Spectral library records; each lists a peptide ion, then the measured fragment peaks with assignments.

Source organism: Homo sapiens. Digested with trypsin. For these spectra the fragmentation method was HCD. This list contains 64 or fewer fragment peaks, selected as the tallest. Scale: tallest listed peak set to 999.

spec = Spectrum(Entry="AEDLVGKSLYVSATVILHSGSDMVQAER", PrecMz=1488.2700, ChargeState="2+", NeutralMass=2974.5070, peak_list={126.06: 13, 129.10: 30, 138.06: 64, 147.11: 23, 168.07: 41, 175.12: (56, "y1"), 186.08: 18, 204.09: 62, 229.12: (23, "int DL"), 274.09: 20, 316.12: (28, "b3"), 342.20: 23, 359.27: 30, 366.14: 37, 369.21: 35, 375.20: (14, "y3"), 397.21: 90, 401.20: (20, "a4"), 429.20: (48, "b4"), 468.28: 26, 488.31: 26, 496.28: 115, 500.27: (19, "a5"), 503.26: (20, "y4"), 528.27: (48, "b5"), 585.29: (13, "b6"), 625.32: 119, 648.37: 21, 713.38: (17, "b7"), 733.37: (79, "y6"), 738.41: 49, 800.42: (30, "b8"), 895.49: (20, "b9-H2O"), 913.50: (26, "b9"), 983.58: 999, 992.45: (35, "y9"), 1006.57: 16, 1076.57: (30, "b10"), 1079.48: (77, "y10"), 1175.63: (44, "b11"), 1196.13: (20, "y22^2"), 1216.54: (99, "y11"), 1224.64: (58, "y23^2"), 1274.17: (15, "y24^2"), 1329.63: (88, "y12"), 1330.70: (39, "y25^2"), 1388.23: (23, "y26^2"), 1434.75: (14, "b14"), 1442.71: (63, "y13"), 1479.26: (85, "prec-H2O^2"), 1515.81: (14, "b15-H2O"), 1533.82: (22, "b15"), 1541.78: (24, "y14"), 1642.83: (36, "y15"), 1646.91: (27, "b16"), 1713.87: (26, "y16"), 1759.99: (20, "b17"), 1800.90: (75, "y17"), 1897.05: (23, "b18"), 1899.97: (40, "y18"), 1991.96: 200, 2063.03: (41, "y19"), 2243.17: (15, "b22"), 2263.15: (31, "y21")})
Match confidence: very strong, 99%